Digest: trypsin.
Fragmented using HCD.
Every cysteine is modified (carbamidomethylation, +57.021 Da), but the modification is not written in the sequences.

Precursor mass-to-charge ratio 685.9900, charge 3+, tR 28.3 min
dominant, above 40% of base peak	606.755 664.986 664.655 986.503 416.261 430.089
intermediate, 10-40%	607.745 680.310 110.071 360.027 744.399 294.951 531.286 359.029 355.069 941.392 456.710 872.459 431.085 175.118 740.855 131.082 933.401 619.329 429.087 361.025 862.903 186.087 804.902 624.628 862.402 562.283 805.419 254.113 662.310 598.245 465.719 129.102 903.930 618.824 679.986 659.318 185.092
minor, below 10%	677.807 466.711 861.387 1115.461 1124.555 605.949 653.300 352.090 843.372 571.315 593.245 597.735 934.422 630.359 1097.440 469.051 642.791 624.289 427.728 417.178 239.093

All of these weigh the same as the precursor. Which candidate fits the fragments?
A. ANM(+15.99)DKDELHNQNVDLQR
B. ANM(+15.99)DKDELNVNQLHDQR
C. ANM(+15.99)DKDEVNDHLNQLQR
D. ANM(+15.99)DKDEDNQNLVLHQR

Final answer: A, ANM(+15.99)DKDELHNQNVDLQR.

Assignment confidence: high
Ion assignments: precursor-CH4SO+++ 13C = 664.986 | precursor-CH4SO+++ = 664.655 | y8 = 986.503 | y3 = 416.261 | precursor-NH3+++ = 680.310 | Imm-H = 110.071 | y6 = 744.399 | y4 = 531.286 | y7 = 872.459 | y1 = 175.118 | y12++ = 740.855 | b8 = 933.401 | b2 = 186.087 | y13++ = 804.902 | y9++ = 562.283 | y16+++ = 662.310 | y10++ = 618.824 | precursor-H2O+++ = 679.986 | y5 = 630.359 | y7-H2O++ = 427.728